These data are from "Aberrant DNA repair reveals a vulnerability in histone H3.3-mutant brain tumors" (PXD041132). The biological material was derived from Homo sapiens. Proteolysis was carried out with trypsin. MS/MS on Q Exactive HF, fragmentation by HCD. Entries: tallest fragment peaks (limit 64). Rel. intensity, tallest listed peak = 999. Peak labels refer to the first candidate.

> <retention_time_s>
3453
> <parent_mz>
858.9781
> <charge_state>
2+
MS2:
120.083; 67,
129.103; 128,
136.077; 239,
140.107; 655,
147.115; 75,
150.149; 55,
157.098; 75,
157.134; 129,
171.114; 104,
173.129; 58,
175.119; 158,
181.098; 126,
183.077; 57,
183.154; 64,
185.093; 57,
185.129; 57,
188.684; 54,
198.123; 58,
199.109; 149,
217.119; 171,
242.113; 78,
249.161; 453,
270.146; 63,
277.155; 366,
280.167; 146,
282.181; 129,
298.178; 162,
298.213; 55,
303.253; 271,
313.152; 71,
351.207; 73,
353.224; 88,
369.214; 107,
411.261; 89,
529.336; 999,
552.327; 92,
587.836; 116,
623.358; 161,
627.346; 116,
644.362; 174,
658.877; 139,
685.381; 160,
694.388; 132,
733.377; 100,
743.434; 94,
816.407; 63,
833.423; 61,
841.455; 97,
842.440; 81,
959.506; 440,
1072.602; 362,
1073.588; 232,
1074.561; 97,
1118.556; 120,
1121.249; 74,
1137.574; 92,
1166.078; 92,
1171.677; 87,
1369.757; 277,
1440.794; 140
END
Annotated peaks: 147.115 is y1, 529.336 is y4, 644.362 is y5, 743.434 is y6, 959.506 is y8, 1072.602 is y9, 1369.757 is y12, 685.381 is y12++, 1440.794 is y13, 277.155 is b2, 1073.588 is b10, 129.103 is y1-H2O, 627.346 is b6-H2O, 249.161 is a2, 157.134 is int IA-CO, 171.114 is int PT-CO, 181.098 is int PT-H2O, 185.129 is int IA, 199.109 is int PT, 270.146 is int APT, 280.167 is int PTV-H2O, 282.181 is int PK[+56.0262], 298.178 is int PTV, 369.214 is int APTV, 411.261 is int PTVL, 136.077 is immonium Y
Best hit: YIAPTVLTDVDPK[+56.0262]TK 90%
PTMs: propionylation on K13
Molecular formula: C79H129N17O25
Theoretical neutral mass: 1715.9346 Da
Bond coverage: 8 of 14
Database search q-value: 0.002
Species: Homo sapiens
Residues whose order the peaks leave open: Y1-I2, P4-V6, T8-D9, P12-T14